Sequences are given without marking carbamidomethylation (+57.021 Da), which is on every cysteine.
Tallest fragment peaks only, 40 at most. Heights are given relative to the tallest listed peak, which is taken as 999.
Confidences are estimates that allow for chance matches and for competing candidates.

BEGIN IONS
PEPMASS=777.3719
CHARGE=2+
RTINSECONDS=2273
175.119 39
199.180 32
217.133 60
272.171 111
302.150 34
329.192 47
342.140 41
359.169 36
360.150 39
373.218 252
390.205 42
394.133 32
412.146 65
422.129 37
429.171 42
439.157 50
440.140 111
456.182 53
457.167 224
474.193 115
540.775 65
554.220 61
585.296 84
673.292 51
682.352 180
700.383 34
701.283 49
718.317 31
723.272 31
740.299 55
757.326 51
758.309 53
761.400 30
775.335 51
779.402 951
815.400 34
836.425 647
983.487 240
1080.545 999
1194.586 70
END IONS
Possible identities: {"TGSNNPFGPPPDTPR": "99%"}
Modified residues: none; Formula: C67H100N20O23; Theoretical neutral mass: 1552.7270 Da; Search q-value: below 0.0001; From protein: RGS domain-containing protein (SMACR_02882, A0A8S8ZIM5); Residues whose order the peaks leave open: T1-N4, P11-D12
Fragment assignments: y1 at 175.119, y2 at 272.171, y3 at 373.218, y5 at 585.296, y6 at 682.352, y7 at 779.402, y7 2+ at 390.205, y8 at 836.425, y9 at 983.487, y10 at 1080.545, y10 2+ at 540.775, y11 at 1194.586, b4 at 360.150, b5 at 474.193, b7 at 718.317, b8 at 775.335, b4-H2O at 342.140, b5-H2O at 456.182, b5-NH3 at 457.167, b6-NH3 at 554.220, b7-NH3 at 701.283, b8-H2O at 757.326, b8-NH3 at 758.309, int PFG at 302.150, int NPF at 359.169

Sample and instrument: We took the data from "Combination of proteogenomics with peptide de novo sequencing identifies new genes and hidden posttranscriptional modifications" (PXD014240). Sample from Sordaria macrospora. Experimental condition: strain: R19027 (wild type); genotype: wild type; genome: PRJNA391581; material: mycelium; time: 7 days; medium: BMM liquid medium; method: trypsin digestion, pH 8. The protease used was trypsin.